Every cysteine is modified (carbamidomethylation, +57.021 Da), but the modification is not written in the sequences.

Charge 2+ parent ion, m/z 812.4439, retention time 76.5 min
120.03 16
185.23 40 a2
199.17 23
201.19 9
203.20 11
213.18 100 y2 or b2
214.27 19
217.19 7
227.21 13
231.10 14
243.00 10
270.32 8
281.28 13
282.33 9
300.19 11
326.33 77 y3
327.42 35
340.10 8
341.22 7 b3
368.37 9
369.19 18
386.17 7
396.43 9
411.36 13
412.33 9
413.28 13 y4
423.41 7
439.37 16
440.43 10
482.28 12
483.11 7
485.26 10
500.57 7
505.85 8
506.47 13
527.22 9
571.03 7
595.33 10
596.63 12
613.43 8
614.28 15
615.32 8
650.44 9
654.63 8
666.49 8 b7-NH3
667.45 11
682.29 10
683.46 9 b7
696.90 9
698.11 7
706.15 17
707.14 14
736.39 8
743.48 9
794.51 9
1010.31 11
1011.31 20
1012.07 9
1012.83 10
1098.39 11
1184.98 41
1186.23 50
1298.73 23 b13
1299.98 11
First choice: VIQPTSGMIGNLSIPP
Assignment confidence: 90%
Other contenders: VLLLSSPGLEEFYR picked at isotope +1 (prob. 5%)
Different peptides fit this precursor.
Modified residues: none | Monoisotopic mass: 1622.8702 Da | Precursor mass error: +1.9 ppm | Cleavages seen: 4 of 15 | Protein match: Desmoglein-1-gamma (Dsg1c, Q7TSF0) | Location: 896-911 | Protein's organism: Mus musculus | Precursor neutral mass: 1622.873 Da

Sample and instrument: Sample: Mus musculus. The study profiles the retinal proteome of three inherited retinal degeneration mouse models (rd10, RhoP23H/WT and Rpe65 knockout) against age- and sex-matched wild-type mice to find shared disease pathways and drug targets in retinitis pigmentosa. Cohorts were raised at two institutions and measured in three facilities with data-dependent or data-independent acquisition. The runs here are P23H heterozygous retinas from one data-dependent acquisition cohort. Experimental condition: material: retina; genotype: RhoP23H/WT heterozygous; health: retinitis pigmentosa model (autosomal dominant). Proteolysis was carried out with trypsin. Mass spectrometer Orbitrap Fusion Lumos, fragmentation HCD. Fragment m/z values are accurate only to about 0.5.